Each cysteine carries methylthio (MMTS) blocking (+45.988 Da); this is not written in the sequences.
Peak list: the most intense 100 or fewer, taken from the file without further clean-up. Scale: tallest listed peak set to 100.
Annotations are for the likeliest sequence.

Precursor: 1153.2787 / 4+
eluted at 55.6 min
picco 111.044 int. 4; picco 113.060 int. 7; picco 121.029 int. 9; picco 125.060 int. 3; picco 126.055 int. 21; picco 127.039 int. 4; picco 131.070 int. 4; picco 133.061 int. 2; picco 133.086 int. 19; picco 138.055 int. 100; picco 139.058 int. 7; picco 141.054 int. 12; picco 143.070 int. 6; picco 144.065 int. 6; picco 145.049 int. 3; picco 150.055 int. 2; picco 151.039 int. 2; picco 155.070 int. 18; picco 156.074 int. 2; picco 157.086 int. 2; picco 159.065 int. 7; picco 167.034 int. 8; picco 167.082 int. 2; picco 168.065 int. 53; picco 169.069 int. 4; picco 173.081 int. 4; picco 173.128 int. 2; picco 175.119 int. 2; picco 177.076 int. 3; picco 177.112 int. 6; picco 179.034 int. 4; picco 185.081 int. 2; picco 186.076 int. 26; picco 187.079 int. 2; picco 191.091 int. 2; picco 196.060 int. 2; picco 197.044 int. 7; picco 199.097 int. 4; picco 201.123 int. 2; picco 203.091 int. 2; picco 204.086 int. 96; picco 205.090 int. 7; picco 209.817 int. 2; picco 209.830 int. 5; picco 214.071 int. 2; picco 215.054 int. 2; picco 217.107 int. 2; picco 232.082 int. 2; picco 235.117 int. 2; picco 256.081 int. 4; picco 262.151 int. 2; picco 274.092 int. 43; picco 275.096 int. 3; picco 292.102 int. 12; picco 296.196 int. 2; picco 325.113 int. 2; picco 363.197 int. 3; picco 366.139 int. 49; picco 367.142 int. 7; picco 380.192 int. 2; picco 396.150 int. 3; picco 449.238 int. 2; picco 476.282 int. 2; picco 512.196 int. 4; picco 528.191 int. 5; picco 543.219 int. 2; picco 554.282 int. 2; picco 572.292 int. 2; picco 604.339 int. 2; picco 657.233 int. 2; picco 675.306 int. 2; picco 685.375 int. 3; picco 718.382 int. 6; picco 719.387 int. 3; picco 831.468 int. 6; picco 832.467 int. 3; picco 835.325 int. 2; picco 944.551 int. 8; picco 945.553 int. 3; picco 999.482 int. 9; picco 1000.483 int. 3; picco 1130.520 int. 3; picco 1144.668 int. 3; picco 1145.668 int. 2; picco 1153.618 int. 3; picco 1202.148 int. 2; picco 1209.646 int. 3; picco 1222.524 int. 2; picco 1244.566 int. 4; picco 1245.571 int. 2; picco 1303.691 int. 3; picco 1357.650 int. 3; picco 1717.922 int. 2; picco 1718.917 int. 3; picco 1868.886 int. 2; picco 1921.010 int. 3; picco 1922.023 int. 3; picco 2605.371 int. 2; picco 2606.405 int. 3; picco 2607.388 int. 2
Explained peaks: nothing assigned
Ranking: unassigned
Neutral mass: 4609.086 Da

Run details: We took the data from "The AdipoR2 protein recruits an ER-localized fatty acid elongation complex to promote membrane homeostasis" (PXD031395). Species in the dataset: Caenorhabditis elegans and Homo sapiens. Conditions of this sample: strain: HEK293; material: cells; extract: anti-HA immunoprecipitate; method: Q Exactive HF, HCD. Proteins were subjected to digestion with trypsin. Fragmentation used: HCD.